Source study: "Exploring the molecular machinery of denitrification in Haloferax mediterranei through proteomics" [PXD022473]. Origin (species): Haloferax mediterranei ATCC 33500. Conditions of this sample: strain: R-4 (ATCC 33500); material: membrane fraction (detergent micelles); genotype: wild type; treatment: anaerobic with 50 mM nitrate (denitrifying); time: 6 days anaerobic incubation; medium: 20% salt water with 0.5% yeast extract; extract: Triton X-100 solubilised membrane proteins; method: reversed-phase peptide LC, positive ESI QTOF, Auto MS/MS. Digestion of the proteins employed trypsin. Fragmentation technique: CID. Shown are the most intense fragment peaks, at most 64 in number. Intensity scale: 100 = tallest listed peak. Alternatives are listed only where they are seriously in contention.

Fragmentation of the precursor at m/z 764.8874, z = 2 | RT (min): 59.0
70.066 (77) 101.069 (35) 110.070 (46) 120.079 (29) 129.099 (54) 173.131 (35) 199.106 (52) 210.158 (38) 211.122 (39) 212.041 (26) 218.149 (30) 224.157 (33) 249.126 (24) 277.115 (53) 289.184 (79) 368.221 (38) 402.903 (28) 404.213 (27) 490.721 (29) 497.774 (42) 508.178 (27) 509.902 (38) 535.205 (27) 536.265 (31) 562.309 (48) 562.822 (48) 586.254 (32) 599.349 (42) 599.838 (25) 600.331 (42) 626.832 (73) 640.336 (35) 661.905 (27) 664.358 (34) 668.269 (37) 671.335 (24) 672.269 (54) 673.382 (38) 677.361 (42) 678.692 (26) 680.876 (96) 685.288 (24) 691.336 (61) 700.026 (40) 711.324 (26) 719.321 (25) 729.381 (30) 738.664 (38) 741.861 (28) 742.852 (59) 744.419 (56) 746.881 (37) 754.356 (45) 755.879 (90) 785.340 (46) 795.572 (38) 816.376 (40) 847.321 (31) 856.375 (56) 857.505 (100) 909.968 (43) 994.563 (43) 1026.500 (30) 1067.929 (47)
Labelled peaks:
857.505 y(9)
755.879 precursor-H2O^2
289.184 y(3)
626.832 y(12)^2
691.336 y(13)^2
856.375 b(7)
744.419 y(8)
672.269 b(5)
277.115 b(2)
562.309 y(11)^2
785.340 b(6)
110.070 imm. H
994.563 y(10)
599.349 y(6)-NH3
673.382 y(7)
218.149 y(2)
1026.500 b(9)
120.079 imm. F
404.213 y(4)
535.205 b(4)
249.126 a(2)
Best candidate: FEEEHLAGLVDAAK
Confidence in the match: 0.99
Alternative assignments: none close
Modifications: none
Molecular formula: C68H105N17O23
Monoisotopic mass: 1527.7569 Da
Explained intensity: 39%
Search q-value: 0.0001
Protein: Cytochrome Fbr (hcpG, I3R3Y9)
Location: 452-465
Taxon: Haloferax mediterranei
Residues the ladder does not order: G8-L9, A13-K14